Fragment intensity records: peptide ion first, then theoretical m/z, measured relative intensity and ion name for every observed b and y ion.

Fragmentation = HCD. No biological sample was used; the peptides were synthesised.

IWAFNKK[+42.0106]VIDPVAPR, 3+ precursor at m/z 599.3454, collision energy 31
175.12, 2.0 (y1); 270.17, 13.0 (y5(2+)); 272.17, 25.0 (y2); 300.17, 20.0 (b2); 327.68, 1.0 (y6(2+));
343.21, 8.0 (y3); 371.21, 5.0 (b3); 442.28, 5.0 (y4); 465.76, 3.0 (b7(2+)); 515.30, 1.0 (b8(2+));
539.33, 100.0 (y5); 582.86, 7.0 (y10(2+)); 639.88, 5.0 (y11(2+)); 654.36, 19.0 (y6); 713.41, 8.0 (y12(2+));
748.93, 30.0 (y13(2+)); 760.41, 2.0 (b6); 767.44, 17.0 (y7); 841.97, 11.0 (y14(2+)); 866.51, 17.0 (y8);
930.52, 6.0 (b7); 1029.59, 7.0 (b8); 1036.61, 14.0 (y9); 1142.67, 1.0 (b9); 1164.71, 2.0 (y10);
1257.70, 1.0 (b10)

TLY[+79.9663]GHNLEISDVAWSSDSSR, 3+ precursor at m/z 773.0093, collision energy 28
175.12, 3.0 (y1); 215.14, 12.0 (b2); 349.18, 6.0 (y3); 412.68, 6.0 (y7(2+)); 464.21, 5.0 (y4);
504.71, 23.0 (b8(2+)); 551.24, 33.0 (y5); 561.26, 13.0 (b9(2+)); 638.27, 80.0 (y6); 662.28, 85.0 (b11(2+));
711.82, 13.0 (b12(2+)); 747.34, 4.0 (b13(2+)); 824.35, 100.0 (y7); 840.38, 6.0 (b14(2+)); 879.38, 6.0 (b7);
895.39, 86.0 (y8); 994.46, 15.0 (y9); 1008.42, 34.0 (b8); 1121.50, 6.0 (b9); 1196.52, 14.0 (y11);
1323.56, 19.0 (b11); 1422.63, 5.0 (b12); 1493.67, 23.0 (b13)

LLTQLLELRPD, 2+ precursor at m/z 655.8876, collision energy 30
227.18, 48.0 (b2); 231.10, 32.0 (y2); 328.22, 15.0 (b3); 387.20, 18.0 (y3); 456.28, 15.0 (b4);
492.28, 6.0 (y8(2+)); 500.28, 37.0 (y4); 542.80, 7.0 (y9(2+)); 569.37, 10.0 (b5); 629.33, 58.0 (y5);
742.41, 100.0 (y6); 855.49, 80.0 (y7); 983.55, 26.0 (y8); 1080.68, 15.0 (b9); 1084.60, 66.0 (y9);
1197.68, 5.0 (y10)

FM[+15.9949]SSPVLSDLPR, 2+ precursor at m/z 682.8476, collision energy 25
175.12, 1.0 (y1); 272.17, 15.0 (y2); 295.11, 58.0 (b2); 382.14, 15.0 (b3); 385.26, 12.0 (y3);
448.76, 7.0 (y8(2+)); 469.18, 24.0 (b4); 492.28, 2.0 (y9(2+)); 500.28, 5.0 (y4); 587.31, 23.0 (y5);
609.31, 7.0 (y11(2+)); 665.30, 4.0 (b6); 700.40, 19.0 (y6); 778.38, 5.0 (b7); 799.47, 2.0 (y7);
896.52, 100.0 (y8); 980.44, 2.0 (b9); 983.55, 20.0 (y9); 1070.58, 84.0 (y10); 1093.52, 2.0 (b10)

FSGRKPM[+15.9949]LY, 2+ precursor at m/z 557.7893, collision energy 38
182.08, 67.6 (y1); 235.11, 47.1 (b2); 295.17, 41.2 (y2); 337.19, 23.5 (b6(2+)); 410.71, 8.8 (b7(2+));
448.23, 38.2 (b4); 467.25, 14.7 (b8(2+)); 484.26, 20.6 (y8(2+)); 539.25, 17.7 (y4); 576.33, 100.0 (b5);
820.41, 23.5 (b7); 880.47, 23.5 (y7); 967.50, 41.2 (y8)

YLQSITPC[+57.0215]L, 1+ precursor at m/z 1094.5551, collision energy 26
277.15, 8.0 (b2); 292.13, 9.0 (y2); 389.19, 100.0 (y3); 405.21, 16.0 (b3); 490.23, 66.0 (y4);
492.25, 17.0 (b4); 605.33, 12.0 (b5); 706.38, 62.0 (b6); 818.41, 7.0 (y7)

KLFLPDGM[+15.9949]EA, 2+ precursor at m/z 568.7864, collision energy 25
219.10, 6.0 (y2); 242.19, 4.0 (b2); 366.13, 2.0 (y3); 389.25, 12.0 (b3); 423.15, 1.0 (y4);
459.74, 7.0 (b8(2+)); 502.34, 74.0 (b4); 524.26, 8.0 (b9(2+)); 538.18, 4.0 (y5); 599.39, 4.0 (b5);
635.23, 100.0 (y6); 714.42, 4.0 (b6); 748.32, 14.0 (y7); 771.44, 10.0 (b7); 895.39, 2.0 (y8);
918.48, 23.0 (b8); 1047.52, 5.0 (b9)

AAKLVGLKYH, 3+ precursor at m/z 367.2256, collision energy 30
143.08, 23.0 (b2); 156.08, 100.0 (y1); 224.12, 3.0 (y3(2+)); 271.18, 7.0 (b3); 280.66, 6.0 (y4(2+));
309.17, 14.0 (y5(2+)); 319.14, 66.0 (y2); 358.71, 17.0 (y6(2+)); 415.25, 17.0 (y7(2+)); 447.24, 35.0 (y3);
479.30, 38.0 (y8(2+)); 483.33, 3.0 (b5); 514.82, 17.0 (y9(2+)); 540.35, 17.0 (b6); 560.32, 9.0 (y4);
617.34, 75.0 (y5); 653.43, 3.0 (b7); 716.41, 45.0 (y6); 829.49, 29.0 (y7)

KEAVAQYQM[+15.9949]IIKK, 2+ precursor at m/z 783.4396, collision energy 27
147.11, 21.2 (y1); 258.14, 21.2 (b2); 275.21, 81.8 (y2); 329.18, 29.3 (b3); 388.29, 27.3 (y3);
428.25, 54.5 (b4); 459.74, 5.0 (b8(2+)); 499.29, 28.3 (b5); 501.38, 9.1 (y4); 533.26, 32.3 (b9(2+));
569.82, 14.1 (y9(2+)); 589.80, 15.2 (b10(2+)); 619.35, 5.0 (y10(2+)); 627.35, 28.3 (b6); 646.34, 7.1 (b11(2+));
648.41, 9.1 (y5); 654.87, 49.5 (y11(2+)); 710.39, 12.1 (b12(2+)); 719.39, 100.0 (y12(2+)); 776.47, 21.2 (y6);
790.41, 20.2 (b7); 918.47, 12.1 (b8); 939.53, 43.4 (y7); 1065.50, 14.1 (b9); 1067.59, 37.4 (y8);
1138.63, 79.8 (y9); 1178.59, 29.3 (b10); 1237.70, 16.2 (y10); 1291.67, 42.4 (b11); 1308.73, 24.2 (y11);
1437.78, 6.1 (y12)

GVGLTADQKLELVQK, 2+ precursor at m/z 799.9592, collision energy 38
147.11, 26.0 (y1); 157.10, 47.0 (b2); 214.12, 100.0 (b3); 275.17, 36.0 (y2); 327.20, 8.0 (b4);
374.24, 22.0 (y3); 428.25, 5.0 (b5); 487.32, 20.0 (y4); 499.29, 10.0 (b6); 550.82, 2.0 (y9(2+));
613.34, 2.0 (b12(2+)); 614.31, 13.0 (b7); 616.37, 22.0 (y5); 636.86, 8.0 (y11(2+)); 729.45, 25.0 (y6);
742.37, 4.0 (b8); 771.45, 2.0 (y14(2+)); 857.55, 14.0 (y7); 870.47, 4.0 (b9); 983.55, 8.0 (b10);
985.60, 10.0 (y8); 1100.63, 11.0 (y9); 1112.59, 13.0 (b11); 1171.67, 10.0 (y10); 1225.68, 7.0 (b12);
1272.72, 18.0 (y11); 1324.75, 3.0 (b13); 1442.82, 2.0 (y13)

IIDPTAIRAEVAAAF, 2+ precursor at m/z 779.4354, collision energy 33
166.09, 81.0 (y1); 227.18, 47.0 (b2); 237.12, 58.0 (y2); 342.20, 39.0 (b3); 379.20, 4.0 (y4);
540.81, 6.0 (b10(2+)); 590.34, 6.0 (b11(2+)); 608.84, 5.0 (y12(2+)); 611.34, 4.0 (b6); 625.86, 4.0 (b12(2+));
834.45, 10.0 (y8); 947.53, 14.0 (y9); 1018.57, 11.0 (y10); 1080.60, 18.0 (b10); 1119.62, 11.0 (y11);
1179.67, 13.0 (b11); 1216.67, 100.0 (y12); 1250.71, 21.0 (b12); 1321.75, 29.0 (b13); 1331.70, 67.0 (y13);
1392.78, 10.0 (b14)